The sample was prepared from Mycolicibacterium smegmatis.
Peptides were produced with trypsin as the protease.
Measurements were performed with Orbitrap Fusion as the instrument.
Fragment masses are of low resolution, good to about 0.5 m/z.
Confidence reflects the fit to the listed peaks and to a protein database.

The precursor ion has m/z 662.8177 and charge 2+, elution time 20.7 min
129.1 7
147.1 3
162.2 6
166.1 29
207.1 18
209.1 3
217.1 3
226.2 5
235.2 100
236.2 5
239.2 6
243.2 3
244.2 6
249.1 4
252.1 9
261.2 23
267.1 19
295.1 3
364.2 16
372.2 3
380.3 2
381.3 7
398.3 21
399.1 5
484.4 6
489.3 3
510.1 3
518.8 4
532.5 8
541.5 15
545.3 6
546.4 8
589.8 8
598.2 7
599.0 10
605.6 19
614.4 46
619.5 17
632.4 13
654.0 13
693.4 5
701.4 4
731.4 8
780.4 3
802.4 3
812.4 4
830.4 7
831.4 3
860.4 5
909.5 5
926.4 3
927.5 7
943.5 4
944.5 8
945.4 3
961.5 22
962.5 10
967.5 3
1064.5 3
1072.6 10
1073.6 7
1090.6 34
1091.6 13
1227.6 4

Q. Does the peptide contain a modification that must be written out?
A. None.

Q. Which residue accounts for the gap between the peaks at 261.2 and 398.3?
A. It works out to 137.1, which fits histidine (H) (residue mass 137.1).

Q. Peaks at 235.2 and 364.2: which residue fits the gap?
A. For a gap of 129.0, the match is glutamate (E), with residue mass 129.0.

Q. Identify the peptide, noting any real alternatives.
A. {"PHETEVSFHNK": "almost certain"}

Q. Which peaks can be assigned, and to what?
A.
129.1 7 y1-H2O
147.1 3 y1
162.2 6 unassigned
166.1 29 unassigned
207.1 18 a2
209.1 3 unassigned
217.1 3 b2-H2O
226.2 5 unassigned
235.2 100 b2
236.2 5 unassigned
239.2 6 unassigned
243.2 3 y2-H2O
244.2 6 y2-NH3
249.1 4 unassigned
252.1 9 unassigned
261.2 23 y2
267.1 19 unassigned
295.1 3 unassigned
364.2 16 b3
372.2 3 unassigned
380.3 2 y3-H2O
381.3 7 y3-NH3
398.3 21 y3
399.1 5 y3 M+1
484.4 6 unassigned
489.3 3 unassigned
510.1 3 unassigned
518.8 4 unassigned
532.5 8 unassigned
541.5 15 unassigned
545.3 6 y4
546.4 8 unassigned
589.8 8 unassigned
598.2 7 unassigned
599.0 10 unassigned
605.6 19 unassigned
614.4 46 y10 2+
619.5 17 unassigned
632.4 13 y5
654.0 13 p-H2O 2+
693.4 5 b6
701.4 4 unassigned
731.4 8 y6
780.4 3 b7
802.4 3 unassigned
812.4 4 unassigned
830.4 7 unassigned
831.4 3 unassigned
860.4 5 y7
909.5 5 b8-H2O
926.4 3 unassigned
927.5 7 b8
943.5 4 y8-H2O
944.5 8 y8-NH3
945.4 3 y8-NH3 M+1
961.5 22 y8
962.5 10 y8 M+1
967.5 3 unassigned
1064.5 3 b9
1072.6 10 y9-H2O
1073.6 7 unassigned
1090.6 34 y9
1091.6 13 y9 M+1
1227.6 4 y10

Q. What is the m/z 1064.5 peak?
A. m/z 1064.5 is assigned as b9, that is, the first 9 residues (PHETEVSFH), charge 1+.

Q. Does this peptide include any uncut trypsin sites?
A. None were missed.

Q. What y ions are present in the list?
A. y1, y2, y3, y4, y5, y6, y7, y8, y9 and y10.

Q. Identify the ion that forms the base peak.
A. Ion b2 is the peak at m/z 235.2: the first 2 residues (PH), charge 1+.